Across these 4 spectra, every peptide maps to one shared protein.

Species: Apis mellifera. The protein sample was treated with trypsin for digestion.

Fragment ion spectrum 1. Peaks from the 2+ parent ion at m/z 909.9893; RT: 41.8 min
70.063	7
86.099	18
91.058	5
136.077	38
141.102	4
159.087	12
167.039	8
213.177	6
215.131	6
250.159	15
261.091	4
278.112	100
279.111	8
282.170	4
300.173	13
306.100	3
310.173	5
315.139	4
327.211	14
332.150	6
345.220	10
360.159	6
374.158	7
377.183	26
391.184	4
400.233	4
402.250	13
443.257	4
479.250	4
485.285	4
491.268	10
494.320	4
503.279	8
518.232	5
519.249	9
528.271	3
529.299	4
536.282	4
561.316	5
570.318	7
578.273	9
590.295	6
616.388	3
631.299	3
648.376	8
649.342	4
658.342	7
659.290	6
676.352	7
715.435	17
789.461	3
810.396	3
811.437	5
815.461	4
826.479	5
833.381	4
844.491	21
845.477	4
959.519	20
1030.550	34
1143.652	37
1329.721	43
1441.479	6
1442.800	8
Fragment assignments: 345.220 y3+ +LGR, 402.250 y4+ +G, 503.279 y5+ +T, 616.388 y6+ +L, 715.435 y7+ +V, 844.491 y8+ +E, 959.519 y9+ +D, 1030.550 y10+ +A, 1143.652 y11+ +I, 1329.721 y12+ +W, 1442.800 y13+ +L, 278.112 b2+ +YN, 377.183 b3+ +V, 676.352 b5+ +LW, 327.211 y3-H2O+, 485.285 y5-H2O+, 826.479 y8-H2O+, 261.091 b2-NH3+, 360.159 b3-NH3+, 658.342 b5-H2O+, 300.173 int LW, 443.257 int EVLT, 86.099 immonium L/I, 136.077 immonium Y, 279.111 b2+ M+1
First choice: YNVLWIADEVLTGLGR (very high, 99%)

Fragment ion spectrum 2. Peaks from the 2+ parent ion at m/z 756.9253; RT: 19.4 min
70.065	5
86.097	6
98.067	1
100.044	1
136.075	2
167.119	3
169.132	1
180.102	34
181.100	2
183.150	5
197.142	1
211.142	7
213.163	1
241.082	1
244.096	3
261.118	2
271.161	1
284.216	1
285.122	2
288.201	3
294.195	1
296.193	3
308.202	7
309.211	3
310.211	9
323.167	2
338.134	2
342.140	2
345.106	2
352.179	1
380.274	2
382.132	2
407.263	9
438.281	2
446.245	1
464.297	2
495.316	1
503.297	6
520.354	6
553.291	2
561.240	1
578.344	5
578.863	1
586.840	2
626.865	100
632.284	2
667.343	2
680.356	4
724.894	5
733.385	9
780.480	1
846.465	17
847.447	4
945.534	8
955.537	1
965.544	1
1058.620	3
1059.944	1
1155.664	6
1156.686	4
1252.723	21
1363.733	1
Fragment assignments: 288.201 y2+ +IR, 503.297 y4+ +SQ, 733.385 y6+ +TE, 846.465 y7+ +I, 945.534 y8+ +V, 1058.620 y9+ +L, 1155.664 y10+ +P, 578.344 y10++, 1252.723 y11+ +P, 626.865 y11++, 780.480 b7+, 183.150 int PL-CO, 211.142 int PL, 213.163 int LV, 310.211 int PLV, 407.263 int PPLV, 520.354 int PPLVI, 70.065 immonium P, 86.097 immonium L/I, 1156.686 y10+ M+1
First choice: LM[Oxidation]PPLVITESQIR (very high, 99%)

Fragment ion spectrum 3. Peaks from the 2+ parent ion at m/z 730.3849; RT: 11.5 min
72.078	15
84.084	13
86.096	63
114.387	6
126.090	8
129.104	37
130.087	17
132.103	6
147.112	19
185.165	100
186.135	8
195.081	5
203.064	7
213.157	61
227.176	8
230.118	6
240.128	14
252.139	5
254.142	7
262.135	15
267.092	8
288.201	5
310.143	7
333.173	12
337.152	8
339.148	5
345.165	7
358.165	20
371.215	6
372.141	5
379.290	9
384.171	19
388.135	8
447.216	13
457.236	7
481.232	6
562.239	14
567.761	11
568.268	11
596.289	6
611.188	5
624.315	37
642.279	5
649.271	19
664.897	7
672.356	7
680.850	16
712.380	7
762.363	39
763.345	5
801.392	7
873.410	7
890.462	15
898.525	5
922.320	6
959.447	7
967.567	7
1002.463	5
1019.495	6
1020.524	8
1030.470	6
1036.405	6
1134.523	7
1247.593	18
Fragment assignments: 147.112 y1+ +K, 262.135 y2+ +D, 333.173 y3+ +A, 447.216 y4+ +N, 562.239 y5+ +D, 649.271 y6+ +S, 762.363 y7+ +L, 890.462 y8+ +K, 1019.495 y9+ +E, 1134.523 y10+ +D, 567.761 y10++, 1247.593 y11+ +L, 624.315 y11++, 680.850 y12++ +I, 213.157 b2+ +VI, 898.525 b8+, 129.104 y1-H2O+, 130.087 y1-NH3+, 873.410 y8-NH3+, 1002.463 y9-NH3+, 672.356 y12-NH3++, 185.165 a2+, 203.064 int SD, 227.176 int IL, 358.165 int LDE, 72.078 immonium V, 86.096 immonium L/I, 568.268 y10++ M+1
First choice: VILDEKLSDNADK (very high, 99%)

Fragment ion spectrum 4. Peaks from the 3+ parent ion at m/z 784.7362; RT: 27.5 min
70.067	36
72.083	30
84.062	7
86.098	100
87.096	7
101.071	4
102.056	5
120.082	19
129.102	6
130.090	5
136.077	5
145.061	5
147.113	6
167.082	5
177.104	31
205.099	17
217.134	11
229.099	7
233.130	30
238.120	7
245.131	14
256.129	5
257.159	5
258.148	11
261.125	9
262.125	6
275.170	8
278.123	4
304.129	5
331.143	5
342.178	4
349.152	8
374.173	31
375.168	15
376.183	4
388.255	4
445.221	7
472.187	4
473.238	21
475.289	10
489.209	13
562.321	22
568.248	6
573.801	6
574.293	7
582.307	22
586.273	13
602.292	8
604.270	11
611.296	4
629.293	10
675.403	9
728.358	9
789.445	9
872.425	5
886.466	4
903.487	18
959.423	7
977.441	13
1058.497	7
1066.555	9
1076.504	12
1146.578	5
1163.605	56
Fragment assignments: 147.113 y1+ +K, 275.170 y2+ +Q, 388.255 y3+ +L, 475.289 y4+ +S, 562.321 y5+ +S, 675.403 y6+ +L, 789.445 y7+ +N, 903.487 y8+ +N, 1066.555 y9+ +Y, 1163.605 y10+ +P, 582.307 y10++, 205.099 b2+ +GF, 349.152 b4+ +GS, 604.270 b7+ +PSA, 977.441 b10+ +PFE, 1076.504 b11+ +V, 129.102 y1-H2O+, 130.090 y1-NH3+, 257.159 y2-H2O+, 258.148 y2-NH3+, 886.466 y8-NH3+, 1146.578 y10-NH3+, 573.801 y10-NH3++, 331.143 b4-H2O+, 586.273 b7-H2O+, 959.423 b10-H2O+, 1058.497 b11-H2O+, 177.104 a2+, 145.061 int GS, 217.134 int PF-CO, 233.130 int PY-CO, 238.120 int PSA-H2O, 245.131 int PF, 256.129 int PSA, 261.125 int PY, 342.178 int NNL, 374.173 int PFE, 375.168 int PYN, 376.183 int FEV, 473.238 int PFEV, 489.209 int PYNN, 602.292 int PYNNL, 629.293 int PSAPFE, 70.067 immonium P, 72.083 immonium V, 86.098 immonium L/I, 101.071 immonium Q, 102.056 immonium E, 120.082 immonium F, 136.077 immonium Y, 574.293 y10-NH3++ M+1
First choice: GFGSPSAPFEVIPYNNLSSLQK (very high, 99%)

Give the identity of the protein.
Ornithine aminotransferase, mitochondrial (410582, A0A7M7IW91).

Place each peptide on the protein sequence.
GFGSPSAPFEVIPYNNLSSLQK (246-267), YNVLWIADEVLTGLGR (306-321), VILDEKLSDNADK (389-401), LMPPLVITESQIR (462-474).

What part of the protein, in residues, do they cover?
The protein has 490 residues and they cover 64 of them (13%).